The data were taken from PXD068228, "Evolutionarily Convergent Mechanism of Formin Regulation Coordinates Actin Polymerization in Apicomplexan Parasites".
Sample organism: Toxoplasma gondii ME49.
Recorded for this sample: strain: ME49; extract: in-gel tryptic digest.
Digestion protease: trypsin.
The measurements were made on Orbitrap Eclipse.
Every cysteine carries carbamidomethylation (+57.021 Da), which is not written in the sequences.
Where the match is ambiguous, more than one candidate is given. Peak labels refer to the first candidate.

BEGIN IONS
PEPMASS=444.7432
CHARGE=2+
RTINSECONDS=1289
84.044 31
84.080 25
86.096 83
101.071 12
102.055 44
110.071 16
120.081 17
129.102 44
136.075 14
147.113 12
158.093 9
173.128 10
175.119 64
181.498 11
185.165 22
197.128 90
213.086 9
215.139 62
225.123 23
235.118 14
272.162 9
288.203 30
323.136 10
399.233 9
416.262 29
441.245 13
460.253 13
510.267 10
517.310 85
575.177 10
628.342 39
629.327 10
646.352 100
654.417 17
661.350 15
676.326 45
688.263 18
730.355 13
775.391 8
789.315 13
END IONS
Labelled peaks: 175.119 is y1 +R, 288.203 is y2 +I, 416.262 is y3 +Q, 517.310 is y4 +T, 646.352 is y5 +E, 158.093 is y1-NH3, 399.233 is y3-NH3, 628.342 is y5-H2O, 629.327 is y5-NH3, 225.123 is b2-H2O, 102.055 is a1, 215.139 is a2, 84.044 is imm. E-H2O, 86.096 is imm. L/I, 101.071 is imm. Q
Peptide matches:
1. ELETQIR, about even
2. ELETQLR, about even
I/L variants: identical fragment masses.